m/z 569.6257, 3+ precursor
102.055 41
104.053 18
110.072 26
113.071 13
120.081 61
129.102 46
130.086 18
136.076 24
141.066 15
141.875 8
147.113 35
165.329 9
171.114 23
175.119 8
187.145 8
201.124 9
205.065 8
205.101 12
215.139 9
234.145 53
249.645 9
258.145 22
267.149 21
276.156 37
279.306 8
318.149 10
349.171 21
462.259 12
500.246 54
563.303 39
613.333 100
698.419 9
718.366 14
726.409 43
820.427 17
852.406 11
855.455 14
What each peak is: 102.055: a1; 104.053: imm. M; 129.102: y1-18; 130.086: y1-17; 147.113: y1; 187.145: TI-28 internal; 215.139: TI internal; 234.145: y2; 349.171: y3; 462.259: y4; 500.246: b4; 563.303: y5; 613.333: b5; 698.419: a6; 726.409: b6; 852.406: y8; 855.455: b7
Rank 1: ERVDLLEGTMTIDSK - confident, 99%
Matched intensity: 60%
Backbone bonds with an ion: 9 of 14
Order taken from the database: E1-D4, G8-M10

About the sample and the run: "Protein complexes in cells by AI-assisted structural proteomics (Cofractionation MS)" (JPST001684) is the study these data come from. The sample was sourced from Bacillus subtilis subsp. subtilis str. 168. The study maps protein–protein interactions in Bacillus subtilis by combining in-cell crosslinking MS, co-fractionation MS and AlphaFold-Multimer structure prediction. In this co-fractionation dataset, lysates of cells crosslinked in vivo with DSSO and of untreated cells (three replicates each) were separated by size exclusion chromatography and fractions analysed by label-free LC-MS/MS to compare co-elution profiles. Recorded for this sample: strain: 168. Digested with trypsin. Recorded on Q Exactive.